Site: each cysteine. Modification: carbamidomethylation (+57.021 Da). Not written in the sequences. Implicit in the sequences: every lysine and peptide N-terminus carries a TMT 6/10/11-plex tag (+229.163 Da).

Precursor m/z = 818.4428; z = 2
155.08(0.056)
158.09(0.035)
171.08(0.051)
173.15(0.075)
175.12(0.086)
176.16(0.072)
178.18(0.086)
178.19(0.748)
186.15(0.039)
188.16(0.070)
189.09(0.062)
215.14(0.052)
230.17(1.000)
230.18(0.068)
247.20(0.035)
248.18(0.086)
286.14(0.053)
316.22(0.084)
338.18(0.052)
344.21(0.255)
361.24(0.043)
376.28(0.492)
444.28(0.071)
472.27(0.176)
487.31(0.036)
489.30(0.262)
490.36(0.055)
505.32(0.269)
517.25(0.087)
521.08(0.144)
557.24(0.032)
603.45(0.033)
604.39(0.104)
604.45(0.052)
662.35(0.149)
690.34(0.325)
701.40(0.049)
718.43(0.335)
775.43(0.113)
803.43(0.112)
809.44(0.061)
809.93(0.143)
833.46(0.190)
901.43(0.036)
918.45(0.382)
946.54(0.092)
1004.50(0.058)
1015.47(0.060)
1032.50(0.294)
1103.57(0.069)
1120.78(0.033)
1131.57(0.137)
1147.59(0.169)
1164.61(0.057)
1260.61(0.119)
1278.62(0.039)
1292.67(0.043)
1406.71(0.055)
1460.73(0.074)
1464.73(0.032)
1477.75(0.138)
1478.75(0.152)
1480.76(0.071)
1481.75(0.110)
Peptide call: NQW(+31.99)IDNVEK
Reliability: very likely, 90%
Modifications: dioxidation on W3; Molecular formula: C66[13C]8H116N16[15N]2O23; Monoisotopic mass: 1634.8670 Da; Mass error: +2.5 ppm; Share of listed intensity explained: 64%; Bonds covered: 8 of 8; Protein match: Vinculin (VCL, P18206); Protein positions: 700-708; Species: Homo sapiens; Precursor neutral mass: 1634.871 Da; Order not fixed by the main ion series: none
Assignments:
155.08(0.056) ?
158.09(0.035) ?
171.08(0.051) ?
173.15(0.075) ?
175.12(0.086) ?
176.16(0.072) ?
178.18(0.086) ?
178.19(0.748) ?
186.15(0.039) ?
188.16(0.070) ?
189.09(0.062) ?
215.14(0.052) ?
230.17(1.000) intact tag
230.18(0.068) ?
247.20(0.035) ?
248.18(0.086) ?
286.14(0.053) ?
316.22(0.084) a1
338.18(0.052) ?
344.21(0.255) b1
361.24(0.043) ?
376.28(0.492) y1
444.28(0.071) a2
472.27(0.176) b2
487.31(0.036) y2-18
489.30(0.262) ?
490.36(0.055) ?
505.32(0.269) y2
517.25(0.087) ?
521.08(0.144) ?
557.24(0.032) ?
603.45(0.033) ?
604.39(0.104) y3
604.45(0.052) ?
662.35(0.149) a3
690.34(0.325) b3
701.40(0.049) y4-17
718.43(0.335) y4
775.43(0.113) a4
803.43(0.112) b4
809.44(0.061) precursor-18^2+
809.93(0.143) precursor-17^2+
833.46(0.190) y5
901.43(0.036) b5-17
918.45(0.382) b5
946.54(0.092) y6
1004.50(0.058) a6
1015.47(0.060) b6-17
1032.50(0.294) b6
1103.57(0.069) a7
1120.78(0.033) ?
1131.57(0.137) b7
1147.59(0.169) y7-17
1164.61(0.057) y7
1260.61(0.119) b8
1278.62(0.039) ?
1292.67(0.043) y8
1406.71(0.055) ?
1460.73(0.074) ?
1464.73(0.032) ?
1477.75(0.138) ?
1478.75(0.152) ?
1480.76(0.071) ?
1481.75(0.110) ?

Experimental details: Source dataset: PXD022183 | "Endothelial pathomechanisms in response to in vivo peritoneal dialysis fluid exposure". The sample analysed here came from Homo sapiens. For digestion, trypsin was used. For these measurements the instrument was Q Exactive and fragmentation was done by HCD.